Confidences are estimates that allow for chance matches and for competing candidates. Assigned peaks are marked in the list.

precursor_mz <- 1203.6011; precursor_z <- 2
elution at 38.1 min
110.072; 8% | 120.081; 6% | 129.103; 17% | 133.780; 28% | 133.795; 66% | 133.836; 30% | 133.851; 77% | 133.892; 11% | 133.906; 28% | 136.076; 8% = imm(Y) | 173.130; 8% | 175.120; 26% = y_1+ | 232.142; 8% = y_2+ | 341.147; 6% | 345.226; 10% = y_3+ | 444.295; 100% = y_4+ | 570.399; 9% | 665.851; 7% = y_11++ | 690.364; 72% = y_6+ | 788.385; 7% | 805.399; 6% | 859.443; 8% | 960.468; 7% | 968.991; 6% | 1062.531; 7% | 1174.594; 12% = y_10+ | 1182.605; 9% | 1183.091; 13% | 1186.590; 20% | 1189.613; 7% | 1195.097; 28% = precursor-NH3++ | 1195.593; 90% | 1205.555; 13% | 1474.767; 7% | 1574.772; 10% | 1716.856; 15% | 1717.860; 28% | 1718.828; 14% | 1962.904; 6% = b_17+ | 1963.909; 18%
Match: GINSVNQYAERLQQDMDVLGR
Posterior probability: 90%
Mods: none
Chemical formula: C100H164N32O35S
Theoretical neutral mass: 2405.1758 Da
Bonds covered: 7 of 20
Protein match: Methyl-accepting chemotaxis protein (DVU_1857, Q72AY3)
Position in protein: 497-517
Organism: Nitratidesulfovibrio vulgaris
Observed mass: 2405.188 Da
Residues whose order the peaks leave open: G1-E10, L12-D15, M16-D17

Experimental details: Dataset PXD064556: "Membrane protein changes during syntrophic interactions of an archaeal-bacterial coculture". Species listed for the study: Nitratidesulfovibrio vulgaris str. Hildenborough and Methanococcus maripaludis S2. Sample conditions: material: whole cells; medium: CCMA medium, anaerobic, 37 °C; time: stationary phase. Proteins were cut into peptides with trypsin. Fragmentation was carried out by HCD, with Orbitrap Exploris 480 as the instrument.